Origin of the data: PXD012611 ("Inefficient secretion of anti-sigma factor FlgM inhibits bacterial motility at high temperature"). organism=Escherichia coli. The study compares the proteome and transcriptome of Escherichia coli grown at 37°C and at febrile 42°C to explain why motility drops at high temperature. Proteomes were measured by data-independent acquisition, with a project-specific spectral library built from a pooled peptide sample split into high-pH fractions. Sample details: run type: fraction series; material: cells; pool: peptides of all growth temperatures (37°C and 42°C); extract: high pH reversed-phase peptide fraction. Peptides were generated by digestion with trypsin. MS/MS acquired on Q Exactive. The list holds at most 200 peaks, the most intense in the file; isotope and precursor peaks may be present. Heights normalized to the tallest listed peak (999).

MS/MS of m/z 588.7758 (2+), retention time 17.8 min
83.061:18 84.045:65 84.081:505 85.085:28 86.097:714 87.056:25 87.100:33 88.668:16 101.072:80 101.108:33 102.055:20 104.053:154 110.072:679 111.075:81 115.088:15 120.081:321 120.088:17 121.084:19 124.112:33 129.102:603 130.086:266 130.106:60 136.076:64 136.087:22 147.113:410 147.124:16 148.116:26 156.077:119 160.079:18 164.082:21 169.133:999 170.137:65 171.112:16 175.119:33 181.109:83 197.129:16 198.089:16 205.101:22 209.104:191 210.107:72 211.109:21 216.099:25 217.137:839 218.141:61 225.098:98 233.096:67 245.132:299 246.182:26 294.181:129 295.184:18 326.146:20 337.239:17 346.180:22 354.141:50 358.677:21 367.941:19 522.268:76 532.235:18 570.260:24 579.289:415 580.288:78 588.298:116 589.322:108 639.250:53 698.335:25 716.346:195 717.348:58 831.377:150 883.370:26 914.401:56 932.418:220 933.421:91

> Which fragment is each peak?
Imm-K-NH3 at 84.081 | Imm-K-NH3 M+1 at 85.085 | Imm-L/I at 86.097 | Imm-N at 87.056 | Imm-L/I M+1 at 87.100 | Imm-K at 101.108 | Imm-M at 104.053 | Imm-H at 110.072 | Imm-H M+1 at 111.075 | Imm-F at 120.081 | Imm-F M+1 at 121.084 | y1-H2O at 129.102 | y1-NH3 at 130.086 | y1-H2O M+1 at 130.106 | y1 at 147.113 | y1 M+1 at 148.116 | internal MT-CO at 205.101 | a2 at 217.137 | a2 M+1 at 218.141 | internal MT at 233.096 | b2 at 245.132 | y2 at 294.181 | y2 M+1 at 295.184 | b3 at 346.180 | internal TN[+0.9840]H at 354.141 | y7²⁺ at 358.677 | y5 at 522.268 | y10²⁺ at 532.235 | y6 at 579.289 | y6 M+1 at 580.288 | y7 at 716.346 | y7 M+1 at 717.348 | y8 at 831.377 | b9 at 883.370 | y9 at 932.418 | y9 M+1 at 933.421

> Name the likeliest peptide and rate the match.
LMTN[+0.9840]HGGGNFK
How sure: almost certain
Other contenders: none found

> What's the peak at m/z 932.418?
m/z 932.418 is assigned as y9, that is, the last 9 residues (TNHGGGNFK), charge 1+.

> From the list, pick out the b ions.
b2, b3 and b9.

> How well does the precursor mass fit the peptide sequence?
The calculated value is m/z 588.7769, and the resulting error is -1.9 ppm.

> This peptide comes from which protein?
Histidine--tRNA ligase (hisS, P60908), residues 360 to 370.